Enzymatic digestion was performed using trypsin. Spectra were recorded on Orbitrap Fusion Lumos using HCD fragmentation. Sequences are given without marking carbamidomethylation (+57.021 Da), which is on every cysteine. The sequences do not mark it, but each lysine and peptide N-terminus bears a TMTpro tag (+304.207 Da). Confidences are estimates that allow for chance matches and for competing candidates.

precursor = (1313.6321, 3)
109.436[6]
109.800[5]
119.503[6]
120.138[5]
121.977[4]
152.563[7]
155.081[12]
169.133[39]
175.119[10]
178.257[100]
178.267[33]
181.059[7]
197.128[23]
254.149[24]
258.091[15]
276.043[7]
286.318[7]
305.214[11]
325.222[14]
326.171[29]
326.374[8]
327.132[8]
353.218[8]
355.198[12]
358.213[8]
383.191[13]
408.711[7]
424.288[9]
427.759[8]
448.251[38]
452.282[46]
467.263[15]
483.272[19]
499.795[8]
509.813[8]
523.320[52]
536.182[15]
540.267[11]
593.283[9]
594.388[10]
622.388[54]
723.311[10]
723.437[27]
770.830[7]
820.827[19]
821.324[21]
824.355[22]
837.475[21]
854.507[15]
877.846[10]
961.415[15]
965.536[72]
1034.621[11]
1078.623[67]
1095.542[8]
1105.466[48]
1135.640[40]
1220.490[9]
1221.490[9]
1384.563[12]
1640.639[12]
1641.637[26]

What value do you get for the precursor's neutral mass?
3937.874 Da, which is the difference m/z − 1.00728 multiplied by 3.

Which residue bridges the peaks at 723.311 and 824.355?
A difference of 101.044 is observed; it matches threonine (T), residue mass 101.048.

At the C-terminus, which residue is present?
Residue: arginine (R).

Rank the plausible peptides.
FAVTNQIGPVEVDSAPVGVNPCYDGSHTCDTTAR, firm

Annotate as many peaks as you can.
965.536 -> b6 | 1078.623 -> b7 | 622.388 -> b3 | 523.320 -> b2 | 1105.466 -> y10 | 452.282 -> b1 | 1135.640 -> b8 | 169.133 -> int(PV-CO) | 448.251 -> y4 | 326.171 -> int(PVE) | 723.437 -> b4 | 254.149 -> int(GPV) | 197.128 -> int(PV) | 824.355 -> y7 | 837.475 -> b5 | 821.324 -> y14^2+ isotope | 820.827 -> y14^2+ | 258.091 -> int(PC) | 467.263 -> int(PVGVN) | 961.415 -> y8 | 536.182 -> int(PCYD) | 383.191 -> int(GPVE) | 1640.639 -> y14 | 155.081 -> int(GP) | 355.198 -> int(SAPV) | 540.267 -> int(PVEVD) | 305.214 -> intact tag | 877.846 -> y15^2+ | 594.388 -> a3 | 175.119 -> y1 | 723.311 -> y6 | 424.288 -> a1 | 1221.490 -> y11 isotope | 1220.490 -> y11 | 353.218 -> int(PVGV)